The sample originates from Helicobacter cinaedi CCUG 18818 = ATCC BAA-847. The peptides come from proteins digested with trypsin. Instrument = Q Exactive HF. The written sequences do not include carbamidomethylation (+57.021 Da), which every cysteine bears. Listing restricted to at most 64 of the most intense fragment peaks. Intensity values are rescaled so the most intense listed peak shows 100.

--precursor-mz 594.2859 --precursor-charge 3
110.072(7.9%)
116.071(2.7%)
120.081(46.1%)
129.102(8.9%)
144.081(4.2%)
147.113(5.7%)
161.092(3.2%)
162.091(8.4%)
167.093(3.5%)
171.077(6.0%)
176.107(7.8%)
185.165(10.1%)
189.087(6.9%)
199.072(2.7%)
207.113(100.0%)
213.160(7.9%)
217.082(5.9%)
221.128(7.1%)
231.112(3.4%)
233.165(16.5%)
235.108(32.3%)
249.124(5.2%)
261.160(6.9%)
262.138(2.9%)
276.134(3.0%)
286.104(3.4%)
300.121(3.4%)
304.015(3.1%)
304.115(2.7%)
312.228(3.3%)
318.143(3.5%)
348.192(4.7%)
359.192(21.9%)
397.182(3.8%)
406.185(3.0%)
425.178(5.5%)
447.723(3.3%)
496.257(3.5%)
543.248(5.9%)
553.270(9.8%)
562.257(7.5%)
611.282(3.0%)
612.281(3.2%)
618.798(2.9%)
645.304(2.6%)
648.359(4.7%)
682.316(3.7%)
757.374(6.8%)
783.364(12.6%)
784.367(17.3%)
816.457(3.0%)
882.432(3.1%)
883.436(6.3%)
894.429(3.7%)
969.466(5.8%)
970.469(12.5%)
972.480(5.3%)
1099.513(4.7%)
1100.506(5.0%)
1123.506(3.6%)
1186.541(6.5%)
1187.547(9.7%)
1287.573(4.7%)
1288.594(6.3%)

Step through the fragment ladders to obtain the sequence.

Charge 3+ and m/z 594.2859 put the neutral mass of the precursor at 1779.836 Da.

y ladder, read from the C-terminal end, beginning with water plus a proton (19.018):
y1 147.113: +128.095 = K
y2 262.138: +115.025 = D
y3 359.192: +97.054 = P
y4 496.257: +137.065 = H
y5 553.270: +57.013 = G
y6 682.316: +129.046 = E
y7 783.364: +101.048 = T
y8 882.432: +99.068 = V
y9 969.466: +87.034 = S
MH+ minus the last y ion: 811.38 = a stretch that the mass alone does not identify

Beginning at a proton (1.007), read the b ions from the N-terminus:
b2 235.108: +234.101 = a gap consistent with A + Y, or F + S, or H + P
b3 348.192: +113.084 = L/I

The complement of y 969.466 lies 464.19 from b 348.192: a stretch that the mass alone does not identify

These steps get as far as [gap 234.101]L[gap 464.19]SVTEGHPDK, leaving the gaps open. Mass does not tell L from I, so L stands for either.

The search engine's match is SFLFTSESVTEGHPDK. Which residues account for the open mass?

- SF: calculated 234.100, observed 234.101
- FTSE: calculated 464.191, observed 464.19
Its calculated mass is 1779.832 Da, and the precursor gives 1779.836.

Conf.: firm
Peak assignments: 207.113: a2 | 120.081: imm(F) | 235.108: b2 | 359.192: y3 | 233.165: internal FL-28 | 783.364: y7 | 553.270: y5 | 129.102: y1-18 | 110.072: imm(H) | 221.128: internal FT-28 | 261.160: internal FL | 189.087: internal TS | 171.077: internal TS-18 | 217.082: internal SE | 969.466: y9 | 147.113: y1 | 425.178: internal TEGH | 249.124: internal FT | 348.192: b3 | 682.316: y6 | 496.257: y4 | 231.112: internal FT-18 | 286.104: internal SES-18 | 161.092: internal TS-28 | 882.432: y8 | 262.138: y2 | 304.115: internal SES | 199.072: internal SE-18